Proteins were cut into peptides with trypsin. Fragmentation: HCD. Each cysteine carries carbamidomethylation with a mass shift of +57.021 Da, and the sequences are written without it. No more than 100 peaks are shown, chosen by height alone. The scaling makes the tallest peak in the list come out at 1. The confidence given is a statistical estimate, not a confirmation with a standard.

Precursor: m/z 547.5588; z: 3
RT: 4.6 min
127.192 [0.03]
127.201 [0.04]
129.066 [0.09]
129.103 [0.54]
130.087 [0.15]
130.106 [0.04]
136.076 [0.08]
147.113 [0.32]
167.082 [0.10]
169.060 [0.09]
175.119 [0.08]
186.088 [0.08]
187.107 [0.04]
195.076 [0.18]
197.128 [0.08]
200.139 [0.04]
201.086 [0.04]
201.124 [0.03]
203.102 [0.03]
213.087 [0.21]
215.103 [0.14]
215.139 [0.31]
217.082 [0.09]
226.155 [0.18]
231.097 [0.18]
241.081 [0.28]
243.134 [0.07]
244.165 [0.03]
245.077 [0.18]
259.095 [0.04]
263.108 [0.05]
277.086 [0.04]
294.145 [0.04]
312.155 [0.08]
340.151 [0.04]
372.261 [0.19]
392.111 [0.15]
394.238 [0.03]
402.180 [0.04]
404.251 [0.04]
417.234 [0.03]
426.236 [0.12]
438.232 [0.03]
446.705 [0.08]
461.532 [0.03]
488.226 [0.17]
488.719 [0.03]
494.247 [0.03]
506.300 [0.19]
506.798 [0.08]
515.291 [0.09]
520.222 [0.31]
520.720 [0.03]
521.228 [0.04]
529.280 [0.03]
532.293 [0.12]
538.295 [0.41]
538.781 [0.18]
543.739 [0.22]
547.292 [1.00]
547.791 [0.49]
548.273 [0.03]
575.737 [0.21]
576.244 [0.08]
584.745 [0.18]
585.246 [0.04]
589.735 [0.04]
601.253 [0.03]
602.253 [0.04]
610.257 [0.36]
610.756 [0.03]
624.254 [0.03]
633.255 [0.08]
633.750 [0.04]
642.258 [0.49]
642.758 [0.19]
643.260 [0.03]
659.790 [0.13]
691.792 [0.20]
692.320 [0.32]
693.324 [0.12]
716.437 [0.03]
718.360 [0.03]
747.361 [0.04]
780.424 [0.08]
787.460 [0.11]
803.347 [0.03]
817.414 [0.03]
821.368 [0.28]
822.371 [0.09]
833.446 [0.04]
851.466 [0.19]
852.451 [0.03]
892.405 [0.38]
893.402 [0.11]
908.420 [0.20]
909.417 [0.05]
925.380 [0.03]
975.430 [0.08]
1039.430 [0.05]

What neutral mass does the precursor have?
1639.655 Da, obtained as 3 × (m/z − 1.00728).

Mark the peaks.
147.113 -> y1, 372.261 -> y3, 532.293 -> y4, 692.320 -> y5, 821.368 -> y6, 892.405 -> y7, 446.705 -> y7²⁺, 1039.430 -> y8, 520.222 -> y8²⁺, 584.745 -> y9²⁺, 642.258 -> y10²⁺, 691.792 -> y11²⁺, 461.532 -> y11³⁺, 259.095 -> b2, 129.103 -> y1-H2O, 130.087 -> y1-NH3, 803.347 -> y6-H2O, 402.180 -> y6-H2O²⁺, 488.226 -> y8-CH4SO²⁺, 575.737 -> y9-H2O²⁺, 610.257 -> y10-CH4SO²⁺, 633.255 -> y10-H2O²⁺, 659.790 -> y11-CH4SO²⁺, 241.081 -> b2-H2O, 340.151 -> b3-H2O, 231.097 -> a2, 392.111 -> internal DEM[Oxidation], 130.106 -> y1-H2O isotope, 520.720 -> y8²⁺ isotope, 576.244 -> y9-H2O²⁺ isotope, 585.246 -> y9²⁺ isotope, 610.756 -> y10-CH4SO²⁺ isotope, 642.758 -> y10²⁺ isotope, 643.260 -> y10²⁺ 2nd isotope, 693.324 -> y5 isotope, 822.371 -> y6 isotope, 893.402 -> y7 isotope

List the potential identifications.
EEVDEM[Oxidation]AECCPKK - confident, 99%